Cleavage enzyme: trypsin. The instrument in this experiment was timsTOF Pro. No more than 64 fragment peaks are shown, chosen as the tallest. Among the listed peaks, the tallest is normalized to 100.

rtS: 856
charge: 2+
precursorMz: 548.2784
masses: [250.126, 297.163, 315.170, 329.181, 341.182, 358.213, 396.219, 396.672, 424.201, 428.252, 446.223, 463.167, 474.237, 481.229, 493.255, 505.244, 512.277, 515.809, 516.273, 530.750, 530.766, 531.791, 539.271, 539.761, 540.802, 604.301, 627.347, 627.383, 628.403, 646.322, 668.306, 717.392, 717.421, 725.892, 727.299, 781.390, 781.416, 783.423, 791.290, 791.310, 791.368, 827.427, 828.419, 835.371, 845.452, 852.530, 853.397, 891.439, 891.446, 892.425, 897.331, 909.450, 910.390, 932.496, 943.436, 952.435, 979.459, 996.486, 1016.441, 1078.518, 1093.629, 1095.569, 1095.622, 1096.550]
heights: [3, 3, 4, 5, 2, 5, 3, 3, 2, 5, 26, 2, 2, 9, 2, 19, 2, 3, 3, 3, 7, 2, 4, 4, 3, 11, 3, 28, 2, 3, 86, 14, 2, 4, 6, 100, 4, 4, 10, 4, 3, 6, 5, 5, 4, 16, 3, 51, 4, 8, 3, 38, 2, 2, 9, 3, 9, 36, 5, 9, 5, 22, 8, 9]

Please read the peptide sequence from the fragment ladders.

The precursor, m/z 548.2784 with charge state 2+, has neutral mass 1094.542 Da.

Starting from water plus a proton (19.018), the y series reads from the C-terminus:
y(n) 358.213: +339.195 = unidentified residues
y(n) 505.244: +147.031 = M(+15.99)
y(n) 668.306: +163.062 = Y
y(n) 781.390: +113.084 = L/I
y(n) 909.450: +128.060 = Q
y(n) 996.486: +87.036 = S
How far from the last y ion to MH+? 99.06 = V

From a start of one proton (1.007), the b ions read from the N-terminal end:
b(n) 315.170: +314.163 = a gap that fits K + W (order open)
b(n) 428.252: +113.082 = L/I

Sequence with mass gaps: VSQLYM(+15.99)[339.195 Da]. I and L are not distinguished.

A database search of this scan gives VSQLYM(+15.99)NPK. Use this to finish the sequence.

339.195 Da is NPK, whose residues add up to 339.191.
Its calculated mass is 1094.543 Da, and the precursor gives 1094.542.

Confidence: secure, 99%
Interpreted peaks: b3 at 315.170 | int. SQL at 329.181 | y3-NH3 at 341.182 | y3 at 358.213 | b4 at 428.252 | y4 at 505.244 | p-H2O²⁺ at 539.271 | p-NH3²⁺ at 539.761 | y5 at 668.306 | y6-CH4SO at 717.392 | y6 at 781.390 | b7-NH3 at 835.371 | y7-CH4SO at 845.452 | y7-NH3 at 892.425 | y7 at 909.450 | y8-NH3 at 979.459 | y8 at 996.486